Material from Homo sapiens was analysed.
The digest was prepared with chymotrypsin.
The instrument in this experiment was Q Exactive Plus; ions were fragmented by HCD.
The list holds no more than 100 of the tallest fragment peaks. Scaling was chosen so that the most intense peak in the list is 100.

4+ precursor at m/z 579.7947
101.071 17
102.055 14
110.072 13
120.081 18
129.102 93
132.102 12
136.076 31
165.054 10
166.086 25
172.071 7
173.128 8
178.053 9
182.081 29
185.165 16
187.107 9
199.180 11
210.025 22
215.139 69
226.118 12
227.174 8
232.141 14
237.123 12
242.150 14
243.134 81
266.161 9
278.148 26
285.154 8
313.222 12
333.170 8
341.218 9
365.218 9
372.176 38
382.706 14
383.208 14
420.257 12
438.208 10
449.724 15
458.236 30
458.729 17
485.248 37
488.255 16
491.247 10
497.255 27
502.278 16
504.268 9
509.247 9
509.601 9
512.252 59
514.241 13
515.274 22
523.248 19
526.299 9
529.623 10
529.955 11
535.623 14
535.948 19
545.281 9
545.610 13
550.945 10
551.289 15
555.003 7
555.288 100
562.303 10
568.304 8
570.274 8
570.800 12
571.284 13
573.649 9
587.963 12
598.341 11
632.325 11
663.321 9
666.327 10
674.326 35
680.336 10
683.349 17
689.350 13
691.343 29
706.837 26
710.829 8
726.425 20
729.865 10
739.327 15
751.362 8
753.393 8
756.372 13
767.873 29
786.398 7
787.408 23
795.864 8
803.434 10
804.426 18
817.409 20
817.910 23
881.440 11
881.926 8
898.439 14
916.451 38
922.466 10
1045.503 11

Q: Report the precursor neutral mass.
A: 2315.150 Da; that is (m/z − 1.00728) times 4.

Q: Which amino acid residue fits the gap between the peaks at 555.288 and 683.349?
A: The residue mass of glutamine (Q) is 128.059, which matches the gap of 128.061.

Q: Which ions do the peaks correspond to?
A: 232.141 = y2 +GR | 458.236 = y4 +PE | 555.288 = y5 +P | 278.148 = y5 2+ | 683.349 = y6 +Q | 739.327 = y13 2+ | 795.864 = y14 2+ +I | 916.451 = y16 2+ +IK | 485.248 = b4 | 726.425 = b6 +IK | 420.257 = b7 2+ +I | 767.873 = b13 2+ | 512.252 = b13 3+ | 817.409 = b14 2+ +V | 545.281 = b14 3+ | 881.440 = b15 2+ +Q | 587.963 = b15 3+ | 666.327 = y6-NH3 | 333.170 = y6-H2O 2+ | 382.706 = y7-H2O 2+ | 509.247 = y9-NH3 2+ | 101.071 = immonium Q | 102.055 = immonium E | 110.072 = immonium H | 817.910 = b14 2+ isotope

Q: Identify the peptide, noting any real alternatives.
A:
1) NVRDIKIGPEC(cam)HDVQPPEGR | 99%

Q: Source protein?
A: Pleckstrin homology domain-containing family B member 1 (PLEKHB1, Q9UF11), residues 71 to 90.

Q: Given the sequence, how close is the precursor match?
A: The error is +2.4 ppm, given a calculated m/z of 579.7933.

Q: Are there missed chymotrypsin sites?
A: Count: 0.

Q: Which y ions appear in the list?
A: y2, y4, y5, y6, y13, y14 and y16.